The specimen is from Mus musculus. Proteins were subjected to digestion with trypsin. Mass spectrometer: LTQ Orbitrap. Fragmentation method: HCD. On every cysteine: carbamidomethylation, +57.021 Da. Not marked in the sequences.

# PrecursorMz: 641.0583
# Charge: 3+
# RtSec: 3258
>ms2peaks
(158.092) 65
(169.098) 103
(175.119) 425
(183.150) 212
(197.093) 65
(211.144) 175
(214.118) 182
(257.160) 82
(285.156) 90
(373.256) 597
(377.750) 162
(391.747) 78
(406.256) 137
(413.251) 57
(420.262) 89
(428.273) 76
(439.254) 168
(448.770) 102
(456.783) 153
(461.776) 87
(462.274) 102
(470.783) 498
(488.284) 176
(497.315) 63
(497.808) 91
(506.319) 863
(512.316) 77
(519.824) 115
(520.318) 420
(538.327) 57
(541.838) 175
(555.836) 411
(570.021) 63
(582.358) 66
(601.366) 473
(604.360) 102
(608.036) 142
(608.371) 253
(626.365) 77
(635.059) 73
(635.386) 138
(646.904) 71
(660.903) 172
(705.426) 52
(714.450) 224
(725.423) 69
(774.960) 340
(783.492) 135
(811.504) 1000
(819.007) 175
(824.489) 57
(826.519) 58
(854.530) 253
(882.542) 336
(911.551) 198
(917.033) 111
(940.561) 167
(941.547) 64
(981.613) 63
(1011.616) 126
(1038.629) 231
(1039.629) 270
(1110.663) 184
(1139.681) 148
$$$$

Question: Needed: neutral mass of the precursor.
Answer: The value is 1920.153 Da, the product of (m/z − 1.00728) and 3.

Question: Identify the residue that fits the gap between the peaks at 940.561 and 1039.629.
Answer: Peak-to-peak difference 99.068; matches valine (V), residue mass 99.068.

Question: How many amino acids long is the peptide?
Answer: 18 residues long.

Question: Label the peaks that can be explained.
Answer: y1 +R (175.119), y3 +VV (373.256), y4 +D (488.284), y5 +I (601.366), y6 +I (714.450), y7 +P (811.504), y7^2 (406.256), y8 +A (882.542), y9 +V (981.613), y10 +G (1038.629), y10^2 (519.824), y11 +T (1139.681), y13^2 +NK[Dimethyl] (705.426), y14^2 +K[Dimethyl] (783.492), y15^2 +A (819.007), y16^2 +A (854.530), y16^3 (570.021), y17^2 +N (911.551), y17^3 (608.036), b2 +VN (214.118), b3 +A (285.156), b5 +AK[Dimethyl] (512.316), b6 +N (626.365), b7^2 +K[Dimethyl] (391.747), b9 +TG (940.561), b9^2 (470.783), b10 +V (1039.629), b10^2 (520.318), b11 +A (1110.663), b11^2 (555.836), b12^2 +P (604.360), b13^2 +I (660.903), b15^2 +ID (774.960), b16^2 +V (824.489), y1-17 (158.092), b2-17 (197.093), b9-18^2 (461.776), b9-17^2 (462.274), a3 (257.160), parent-18^3 (635.059), parent-17^3 (635.386), int. AP (169.098), int. PI-28 (183.150), int. PI (211.144), int. NAAK[Dimethyl] (413.251), int. PIID (439.254), int. PIIDV (538.327), y17^3+i (608.371)

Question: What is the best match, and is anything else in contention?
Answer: VNAAK[Dimethyl]NK[Dimethyl]TGVAPIIDVVR (confidence 0.90)